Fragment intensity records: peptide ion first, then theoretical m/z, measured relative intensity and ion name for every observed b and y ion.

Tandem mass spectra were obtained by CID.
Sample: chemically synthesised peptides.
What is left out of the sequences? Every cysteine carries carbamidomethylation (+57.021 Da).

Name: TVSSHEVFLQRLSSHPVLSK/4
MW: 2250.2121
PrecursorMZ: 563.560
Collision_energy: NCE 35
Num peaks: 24
201.12 3 b2
272.18 6 y5^2
347.23 1 y3
484.28 1 y9^2
504.63 2 y13^3
512.25 1 b5
524.61 1 b14^3
537.65 3 y14^3
543.35 8 y5
580.66 1 y15^3
626.36 15 y11^2
641.29 1 b6
655.36 6 y17^3
673.37 2 b18^3
682.90 1 y12^2
684.37 100 y18^3
702.38 2 b19^3
717.40 3 y19^3
740.36 1 b7
756.44 3 y13^2
786.41 2 b14^2
805.97 4 y14^2
854.47 3 y8
870.49 3 y15^2

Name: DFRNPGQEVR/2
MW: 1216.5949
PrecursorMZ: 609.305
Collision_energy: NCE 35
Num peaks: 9
274.19 8 y2
419.20 1 b3
478.26 1 y8^2
533.25 1 b4
551.79 100 y9^2
685.36 5 y6
799.41 3 y7
944.42 9 b8
1043.49 2 b9

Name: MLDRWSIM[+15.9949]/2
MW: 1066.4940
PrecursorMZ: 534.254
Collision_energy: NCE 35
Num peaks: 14
166.05 29 y1
245.13 14 b2
279.14 20 y2
360.16 5 b3
366.17 11 y3
468.73 8 y7^2
516.26 35 b4
552.25 12 y4
702.34 21 b5
708.35 7 y5
789.37 29 b6
823.38 53 y6
902.46 100 b7
936.46 8 y7

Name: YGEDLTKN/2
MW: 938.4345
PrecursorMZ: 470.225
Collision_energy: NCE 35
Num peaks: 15
133.06 1 y1
221.09 43 b2
261.16 23 y2
350.13 19 b3
360.18 4 y6^2
362.20 49 y3
404.20 23 b7^2
465.16 19 b4
475.29 6 y4
578.25 20 b5
590.31 46 y5
679.29 23 b6
719.36 38 y6
776.38 42 y7
807.39 100 b7

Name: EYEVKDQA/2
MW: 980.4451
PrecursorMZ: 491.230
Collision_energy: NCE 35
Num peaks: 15
218.11 6 y2
231.12 3 y4^2
293.11 8 b2
333.14 10 y3
345.18 5 y6^2
382.68 1 b6^2
422.16 3 b3
426.71 3 y7^2
446.71 59 b7^2
461.24 100 y4
521.22 5 b4
560.30 21 y5
689.35 10 y6
764.35 4 b6
892.40 3 b7

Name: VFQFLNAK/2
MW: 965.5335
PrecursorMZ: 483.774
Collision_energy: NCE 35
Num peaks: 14
218.15 2 y2
247.14 31 b2
332.19 11 y3
360.71 16 y6^2
375.20 17 b3
434.24 12 y7^2
445.28 10 y4
522.27 5 b4
592.35 45 y5
635.36 7 b5
720.40 100 y6
749.40 2 b6
820.44 2 b7
867.47 6 y7

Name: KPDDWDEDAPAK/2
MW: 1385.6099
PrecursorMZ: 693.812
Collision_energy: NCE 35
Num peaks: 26
218.15 2 y2
226.15 10 b2
315.20 32 y3
341.18 10 b3
386.24 85 y4
443.68 1 b7^2
456.21 22 b4
501.27 13 y5
523.72 2 y9^2
536.71 3 b9^2
581.24 3 y10^2
585.24 5 b10^2
620.76 19 b11^2
629.76 56 y11^2
630.31 55 y6
642.29 12 b5
745.34 16 y7
757.32 27 b6
886.36 9 b7
931.42 47 y8
1001.38 100 b8
1046.44 36 y9
1072.42 49 b9
1161.47 44 y10
1240.51 19 b11
1258.52 44 y11

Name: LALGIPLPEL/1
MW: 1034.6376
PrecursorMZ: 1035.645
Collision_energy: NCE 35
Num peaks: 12
355.23 2 b4
358.20 39 y3
468.32 6 b5
565.37 32 b6
568.33 100 y5
678.45 46 b7
681.42 3 y6
738.44 6 y7
775.51 3 b8
851.52 16 y8
904.55 60 b9
922.56 17 y9

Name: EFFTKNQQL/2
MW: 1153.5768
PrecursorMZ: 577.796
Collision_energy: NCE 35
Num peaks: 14
260.16 25 y2
277.12 15 b2
388.22 20 y3
439.74 20 y7^2
448.22 20 b7^2
502.26 65 y4
512.25 100 b8^2
513.27 55 y8^2
525.23 5 b4
653.33 55 b5
767.37 60 b6
878.47 15 y7
895.43 100 b7
1023.49 10 b8

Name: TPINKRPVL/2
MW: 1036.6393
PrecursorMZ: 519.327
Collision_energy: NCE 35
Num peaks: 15
199.11 7 b2
312.19 15 b3
328.22 7 y3
363.73 11 y6^2
404.25 4 b7^2
420.28 33 y7^2
426.23 19 b4
453.78 93 b8^2
468.80 100 y8^2
484.32 26 y4
554.33 7 b5
612.42 26 y5
710.43 19 b6
726.46 59 y6
839.55 19 y7

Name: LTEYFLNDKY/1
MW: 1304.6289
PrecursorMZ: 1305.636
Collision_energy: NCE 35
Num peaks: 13
425.20 6 y3
507.24 20 b4
539.25 51 y4
652.33 56 y5
654.31 38 b5
767.40 38 b6
799.40 68 y6
881.44 32 b7
962.46 100 y7
996.47 92 b8
1091.50 31 y8
1124.56 59 b9
1192.55 9 y9

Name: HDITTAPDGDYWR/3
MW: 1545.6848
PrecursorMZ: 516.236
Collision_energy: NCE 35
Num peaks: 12
320.16 3 b6^2
361.20 1 y2
368.68 1 b7^2
454.71 100 b9^2
490.22 7 y8^2
524.26 2 y3
568.27 4 b5
593.75 2 b11^2
639.29 47 y4
696.31 3 y5
811.34 2 y6
908.41 9 b9

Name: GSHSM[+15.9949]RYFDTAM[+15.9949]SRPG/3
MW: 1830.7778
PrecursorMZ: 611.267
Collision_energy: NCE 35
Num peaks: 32
282.12 4 b3
317.65 1 y6^2
329.19 1 y3
336.65 2 b6^2
368.18 2 y7^2
369.15 2 b4
416.23 7 y4
418.18 5 b7^2
425.69 1 y8^2
491.71 10 b8^2
499.22 8 y9^2
516.19 3 b5
549.23 29 b9^2
563.26 100 y5
580.76 10 y10^2
599.75 20 b10^2
634.30 7 y6
635.27 16 b11^2
658.81 3 y11^2
672.29 2 b6
708.79 5 b12^2
732.32 9 y12^2
735.35 19 y7
752.30 2 b13^2
775.84 40 y13^2
830.35 10 b14^2
835.35 2 b7
844.37 4 y14^2
850.37 9 y8
982.42 1 b8
997.44 2 y9
1097.45 2 b9

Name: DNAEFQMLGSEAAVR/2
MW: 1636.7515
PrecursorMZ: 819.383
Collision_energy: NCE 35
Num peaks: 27
274.19 5 y2
301.11 2 b3
345.22 9 y3
416.26 12 y4
430.16 8 b4
545.30 12 y5
577.23 8 b5
604.81 2 y11^2
632.34 24 y6
669.33 2 y12^2
689.36 100 y7
704.85 5 y13^2
705.28 11 b6
761.87 1 y14^2
802.44 27 y8
836.32 13 b7
933.48 48 y9
949.41 34 b8
1006.43 12 b9
1061.54 28 y10
1093.46 6 b10
1208.61 29 y11
1222.50 5 b11
1293.54 10 b12
1337.65 7 y12
1364.58 9 b13
1463.65 20 b14